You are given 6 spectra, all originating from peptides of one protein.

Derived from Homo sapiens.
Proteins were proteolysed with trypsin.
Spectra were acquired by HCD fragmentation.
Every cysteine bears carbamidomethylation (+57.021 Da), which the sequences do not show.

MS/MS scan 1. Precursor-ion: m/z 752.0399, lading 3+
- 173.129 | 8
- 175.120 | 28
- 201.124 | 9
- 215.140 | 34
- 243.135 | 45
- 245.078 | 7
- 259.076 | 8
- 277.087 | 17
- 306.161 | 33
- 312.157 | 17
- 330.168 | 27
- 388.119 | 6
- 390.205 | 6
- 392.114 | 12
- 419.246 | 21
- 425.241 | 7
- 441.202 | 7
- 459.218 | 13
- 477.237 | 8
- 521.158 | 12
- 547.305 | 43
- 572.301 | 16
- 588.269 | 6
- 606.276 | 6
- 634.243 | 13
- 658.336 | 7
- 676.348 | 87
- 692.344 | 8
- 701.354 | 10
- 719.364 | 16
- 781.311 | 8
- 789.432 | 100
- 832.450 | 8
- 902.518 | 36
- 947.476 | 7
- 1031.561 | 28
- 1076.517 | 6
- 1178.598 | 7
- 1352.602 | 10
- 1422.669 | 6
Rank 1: IESLEFLDEM[Oxidation]ELLEQLMR
Chance of being right: 99%
Assigned peaks: 173.129 is internal-SL-CO, 175.120 is y1, 201.124 is internal-SL, 215.140 is a2, 243.135 is b2, 245.078 is internal-DE, 259.076 is internal-EM[Oxidation]-H2O, 277.087 is internal-EM[Oxidation], 306.161 is y2, 312.157 is b3-H2O, 330.168 is b3, 390.205 is internal-LEF, 392.114 is internal-DEM[Oxidation], 419.246 is y3, 425.241 is b4-H2O, 477.237 is internal-SLEF, 521.158 is internal-DEM[Oxidation]E, 547.305 is y4, 572.301 is b5, 658.336 is y5-H2O, 676.348 is y5, 701.354 is b6-H2O, 719.364 is b6, 789.432 is y6, 832.450 is b7, 902.518 is y7, 947.476 is b8, 1031.561 is y8, 1076.517 is b9, 1178.598 is y9, 1352.602 is b11, 1422.669 is y11

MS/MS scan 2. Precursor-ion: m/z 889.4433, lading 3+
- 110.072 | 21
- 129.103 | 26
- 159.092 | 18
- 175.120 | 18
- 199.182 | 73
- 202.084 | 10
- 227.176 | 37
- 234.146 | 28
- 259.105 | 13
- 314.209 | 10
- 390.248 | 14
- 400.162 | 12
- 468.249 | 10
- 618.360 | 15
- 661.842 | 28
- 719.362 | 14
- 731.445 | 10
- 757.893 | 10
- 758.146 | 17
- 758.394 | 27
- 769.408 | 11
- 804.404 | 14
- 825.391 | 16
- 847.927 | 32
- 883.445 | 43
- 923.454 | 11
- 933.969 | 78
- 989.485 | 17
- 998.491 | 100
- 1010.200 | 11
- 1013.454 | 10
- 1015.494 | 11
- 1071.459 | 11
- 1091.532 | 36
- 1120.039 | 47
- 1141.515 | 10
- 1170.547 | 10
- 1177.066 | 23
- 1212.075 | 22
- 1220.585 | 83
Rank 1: LLSNGWETASAVDMMELYNRLPR
Chance of being right: 99%
Assigned peaks: 159.092 is immonium W, 175.120 is y1, 199.182 is a2, 202.084 is internal-SN, 227.176 is b2, 259.105 is internal-SNG, 314.209 is b3, 468.249 is b5-NH3, 661.842 is y10(2+), 719.362 is y11(2+), 804.404 is y13(2+), 847.927 is y14(2+), 883.445 is y15(2+), 933.969 is y16(2+), 989.485 is y17-H2O(2+), 998.491 is y17(2+), 1091.532 is y18(2+), 1120.039 is y19(2+), 1177.066 is y20(2+), 1212.075 is y21-NH3(2+), 1220.585 is y21(2+)

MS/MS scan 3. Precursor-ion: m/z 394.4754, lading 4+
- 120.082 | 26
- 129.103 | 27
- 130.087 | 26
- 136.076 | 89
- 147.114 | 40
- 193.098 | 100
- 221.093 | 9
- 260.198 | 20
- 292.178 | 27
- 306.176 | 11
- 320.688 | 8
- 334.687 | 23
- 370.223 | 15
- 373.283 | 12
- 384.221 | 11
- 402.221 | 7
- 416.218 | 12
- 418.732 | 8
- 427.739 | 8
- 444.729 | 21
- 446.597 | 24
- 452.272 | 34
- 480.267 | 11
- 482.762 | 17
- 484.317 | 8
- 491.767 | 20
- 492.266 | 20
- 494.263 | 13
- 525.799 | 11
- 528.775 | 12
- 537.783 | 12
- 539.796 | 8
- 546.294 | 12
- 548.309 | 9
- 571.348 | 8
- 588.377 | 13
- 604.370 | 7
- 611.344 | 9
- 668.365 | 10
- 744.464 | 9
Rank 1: GYFARVHGVSQLIK
Chance of being right: 99%
Assigned peaks: 120.082 is immonium F, 129.103 is y1-H2O, 130.087 is y1-NH3, 136.076 is immonium Y, 147.114 is y1, 193.098 is a2, 221.093 is b2, 260.198 is y2, 373.283 is y3, 416.218 is b7(2+), 444.729 is b8(2+), 452.272 is y12(3+), 484.317 is y4-NH3, 494.263 is b9(2+), 528.775 is b10-H2O(2+), 537.783 is b10(2+), 571.348 is y5-NH3, 588.377 is y5, 604.370 is y11(2+), 744.464 is y7

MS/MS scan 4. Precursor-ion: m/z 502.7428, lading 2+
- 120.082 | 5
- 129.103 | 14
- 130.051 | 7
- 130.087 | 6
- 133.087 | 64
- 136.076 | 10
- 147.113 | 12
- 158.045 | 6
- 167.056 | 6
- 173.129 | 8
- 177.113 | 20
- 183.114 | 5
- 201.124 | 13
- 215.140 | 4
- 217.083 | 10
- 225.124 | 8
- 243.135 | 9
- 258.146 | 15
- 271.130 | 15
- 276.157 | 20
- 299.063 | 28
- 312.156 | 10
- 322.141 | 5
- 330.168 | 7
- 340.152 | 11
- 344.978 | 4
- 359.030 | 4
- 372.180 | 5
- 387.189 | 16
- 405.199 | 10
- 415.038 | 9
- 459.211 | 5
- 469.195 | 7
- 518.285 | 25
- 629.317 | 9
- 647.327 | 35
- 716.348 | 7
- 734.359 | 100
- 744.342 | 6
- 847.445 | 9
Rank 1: [Acetyl]-DLSELEEK
Chance of being right: 99%
Assigned peaks: 129.103 is y1-H2O, 130.051 is a1, 130.087 is y1-NH3, 147.113 is y1, 158.045 is b1, 173.129 is internal-LS-CO, 183.114 is internal-LS-H2O, 201.124 is internal-LS, 217.083 is internal-SE, 243.135 is a2, 258.146 is y2-H2O, 271.130 is b2, 276.157 is y2, 330.168 is a3, 340.152 is b3-H2O, 372.180 is internal-ELE, 387.189 is y3-H2O, 405.199 is y3, 459.211 is internal-SELE, 469.195 is b4-H2O, 518.285 is y4, 629.317 is y5-H2O, 647.327 is y5, 716.348 is y6-H2O, 734.359 is y6, 847.445 is y7

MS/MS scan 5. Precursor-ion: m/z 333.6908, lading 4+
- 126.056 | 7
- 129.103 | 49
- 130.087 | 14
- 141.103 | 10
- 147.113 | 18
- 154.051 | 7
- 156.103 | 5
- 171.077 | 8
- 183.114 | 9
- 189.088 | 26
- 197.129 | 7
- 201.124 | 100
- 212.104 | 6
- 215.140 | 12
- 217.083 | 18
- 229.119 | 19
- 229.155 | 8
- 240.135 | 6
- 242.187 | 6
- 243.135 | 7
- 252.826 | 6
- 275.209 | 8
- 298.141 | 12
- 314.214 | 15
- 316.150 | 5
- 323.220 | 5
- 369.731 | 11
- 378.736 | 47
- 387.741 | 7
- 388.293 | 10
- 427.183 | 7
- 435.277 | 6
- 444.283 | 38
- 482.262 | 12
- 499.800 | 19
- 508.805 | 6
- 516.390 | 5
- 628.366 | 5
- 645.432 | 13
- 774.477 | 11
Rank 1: DLSELEEKLKK
Chance of being right: 99%
Assigned peaks: 129.103 is y1-H2O, 130.087 is y1-NH3, 147.113 is y1, 189.088 is internal-SE-CO, 201.124 is a2, 215.140 is internal-EL-CO, 217.083 is internal-SE, 229.119 is b2, 242.187 is internal-KL, 243.135 is internal-EL, 275.209 is y2, 298.141 is b3-H2O, 314.214 is y5-H2O(2+), 316.150 is b3, 323.220 is y5(2+), 378.736 is y6-H2O(2+), 387.741 is y6(2+), 388.293 is y3, 427.183 is b4-H2O, 435.277 is y7-H2O(2+), 444.283 is y7(2+), 499.800 is y8-H2O(2+), 508.805 is y8(2+), 516.390 is y4, 645.432 is y5, 774.477 is y6

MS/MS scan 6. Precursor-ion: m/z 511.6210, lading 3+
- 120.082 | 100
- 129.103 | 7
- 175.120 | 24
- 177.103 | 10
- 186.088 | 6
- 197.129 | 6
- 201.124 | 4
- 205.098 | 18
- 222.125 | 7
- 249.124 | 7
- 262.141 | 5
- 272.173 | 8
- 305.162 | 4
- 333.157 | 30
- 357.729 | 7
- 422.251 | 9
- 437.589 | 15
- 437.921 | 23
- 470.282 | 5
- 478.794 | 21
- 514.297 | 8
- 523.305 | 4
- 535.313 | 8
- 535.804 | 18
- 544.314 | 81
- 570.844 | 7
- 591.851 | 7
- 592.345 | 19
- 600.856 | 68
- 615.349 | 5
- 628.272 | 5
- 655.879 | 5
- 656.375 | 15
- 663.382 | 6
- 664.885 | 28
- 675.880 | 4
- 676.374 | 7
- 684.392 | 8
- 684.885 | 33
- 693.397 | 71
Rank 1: FGQIMIENLRRR
Chance of being right: 99%
Assigned peaks: 120.082 is immonium F, 175.120 is y1, 177.103 is a2, 186.088 is internal-GQ, 205.098 is b2, 305.162 is a3, 333.157 is b3, 357.729 is y5(2+), 422.251 is y6(2+), 470.282 is y7-NH3(2+), 478.794 is y7(2+), 535.313 is y8-H2O(2+), 535.804 is y8-NH3(2+), 544.314 is y8(2+), 591.851 is y9-H2O(2+), 592.345 is y9-NH3(2+), 600.856 is y9(2+), 655.879 is y10-H2O(2+), 656.375 is y10-NH3(2+), 664.885 is y10(2+), 684.392 is y11-H2O(2+), 684.885 is y11-NH3(2+), 693.397 is y11(2+)

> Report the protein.
Leucine carboxyl methyltransferase 1 (LCMT1, Q9UIC8).

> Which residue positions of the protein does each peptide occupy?
GYFARVHGVSQLIK (69-82), DLSELEEK (174-181), DLSELEEKLKK (174-184), FGQIMIENLRRR (237-248), LLSNGWETASAVDMMELYNRLPR (268-290), IESLEFLDEMELLEQLMR (296-313).

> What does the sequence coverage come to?
78 of the 334 residues, or 23%.